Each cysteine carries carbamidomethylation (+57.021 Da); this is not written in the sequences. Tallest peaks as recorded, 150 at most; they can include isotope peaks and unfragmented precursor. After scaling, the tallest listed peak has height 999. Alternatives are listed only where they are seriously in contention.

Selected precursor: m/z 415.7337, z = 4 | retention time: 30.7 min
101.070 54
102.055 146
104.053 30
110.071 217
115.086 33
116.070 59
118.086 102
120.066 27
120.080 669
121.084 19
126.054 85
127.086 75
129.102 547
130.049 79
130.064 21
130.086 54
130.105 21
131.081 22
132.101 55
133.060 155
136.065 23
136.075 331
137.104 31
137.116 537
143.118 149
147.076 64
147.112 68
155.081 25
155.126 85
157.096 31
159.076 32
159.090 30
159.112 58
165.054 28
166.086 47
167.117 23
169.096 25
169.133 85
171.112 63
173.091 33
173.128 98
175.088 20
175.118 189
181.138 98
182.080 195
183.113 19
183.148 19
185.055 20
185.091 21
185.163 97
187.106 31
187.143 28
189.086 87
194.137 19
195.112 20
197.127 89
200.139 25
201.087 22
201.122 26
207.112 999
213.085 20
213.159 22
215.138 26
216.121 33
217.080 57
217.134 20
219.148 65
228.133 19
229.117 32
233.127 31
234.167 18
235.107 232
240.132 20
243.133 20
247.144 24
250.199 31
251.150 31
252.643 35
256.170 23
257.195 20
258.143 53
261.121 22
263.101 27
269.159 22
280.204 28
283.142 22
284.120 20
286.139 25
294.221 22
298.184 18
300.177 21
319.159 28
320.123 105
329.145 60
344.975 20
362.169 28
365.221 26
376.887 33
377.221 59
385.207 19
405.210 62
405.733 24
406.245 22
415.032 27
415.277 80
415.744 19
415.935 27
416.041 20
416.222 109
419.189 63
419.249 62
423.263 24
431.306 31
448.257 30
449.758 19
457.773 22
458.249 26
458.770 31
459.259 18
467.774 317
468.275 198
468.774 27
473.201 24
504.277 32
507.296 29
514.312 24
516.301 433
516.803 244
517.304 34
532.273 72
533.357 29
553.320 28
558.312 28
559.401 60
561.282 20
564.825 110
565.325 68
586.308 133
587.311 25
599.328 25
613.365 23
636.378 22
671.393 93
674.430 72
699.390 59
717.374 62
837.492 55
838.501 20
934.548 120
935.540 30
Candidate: VFDGIPPPYDKKKR
Match confidence: confident
Other candidates: -
Elemental formula: C78H122N20O20
Monoisotopic mass: 1658.9144 Da
Precursor error: -5.3 ppm
Explained intensity: 33%
Backbone bonds with an ion: 11 of 13
Observed mass: 1658.906 Da
Explained peaks: 120.08 immonium F | 121.08 immonium F iso1 | 136.08 immonium Y | 175.12 y1 | 219.15 a2 | 247.14 b2 | 280.20 y4^2+ | 286.14 DGI internal | 320.12 FDG internal | 362.17 b3 | 376.89 y9^3+ | 419.19 b4 | 419.25 y6^2+ | 431.31 y3 | 458.77 y7-H2O^2+ | 459.26 y7-NH3^2+ | 467.77 y7^2+ | 468.28 y7^2+ iso1 | 468.77 y7^2+ iso2 | 473.20 PPYD internal | 504.28 a5 | 507.30 y8-H2O^2+ | 516.30 y8^2+ | 516.80 y8^2+ iso1 | 517.30 y8^2+ iso2 | 532.27 b5 | 559.40 y4 | 564.83 y9^2+ | 565.33 y9^2+ iso1 | 674.43 y5 | 837.49 y6 | 838.50 y6 iso1 | 934.55 y7

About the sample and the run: Biological source: Homo sapiens. Enzymatic digestion was performed using trypsin. Note that fragmentation was by HCD.